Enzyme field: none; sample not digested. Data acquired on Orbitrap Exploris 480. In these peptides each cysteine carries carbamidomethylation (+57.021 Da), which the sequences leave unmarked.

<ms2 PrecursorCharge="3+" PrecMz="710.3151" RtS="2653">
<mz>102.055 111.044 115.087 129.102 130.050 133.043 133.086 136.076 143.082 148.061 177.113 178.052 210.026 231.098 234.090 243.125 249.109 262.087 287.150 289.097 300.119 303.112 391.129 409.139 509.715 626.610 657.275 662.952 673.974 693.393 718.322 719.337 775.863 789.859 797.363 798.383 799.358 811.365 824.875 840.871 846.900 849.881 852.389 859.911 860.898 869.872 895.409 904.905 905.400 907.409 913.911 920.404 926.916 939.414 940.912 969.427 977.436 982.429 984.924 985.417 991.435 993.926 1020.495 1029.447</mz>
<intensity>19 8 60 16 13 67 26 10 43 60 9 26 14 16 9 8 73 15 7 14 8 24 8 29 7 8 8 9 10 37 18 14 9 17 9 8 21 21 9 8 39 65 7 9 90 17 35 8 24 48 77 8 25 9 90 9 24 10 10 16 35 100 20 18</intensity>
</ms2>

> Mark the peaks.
{"102.055": "imm(E)", "115.087": "a2", "130.050": "y1-H2O", "133.043": "imm(C(cam))", "143.082": "b2", "148.061": "y1", "231.098": "y2-H2O", "234.090": "int TC-CO", "249.109": "y2", "262.087": "int TC", "289.097": "int CQ", "303.112": "b3", "391.129": "y3-H2O", "409.139": "y3", "662.952": "y15+++", "718.322": "b12++", "719.337": "y11++", "799.358": "y12++", "811.365": "b13++", "840.871": "y13-H2O++", "849.881": "y13++", "852.389": "b14-NH3++", "860.898": "b14++", "904.905": "y14-H2O++", "905.400": "y14-NH3++", "907.409": "y7", "913.911": "y14++", "940.912": "b15++", "982.429": "b16-H2O++", "984.924": "y15-H2O++", "985.417": "y15-NH3++", "991.435": "b16++", "993.926": "y15++", "1020.495": "y8", "1029.447": "y16++"}

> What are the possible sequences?
AACQTCRCTLGRWVCTE - confident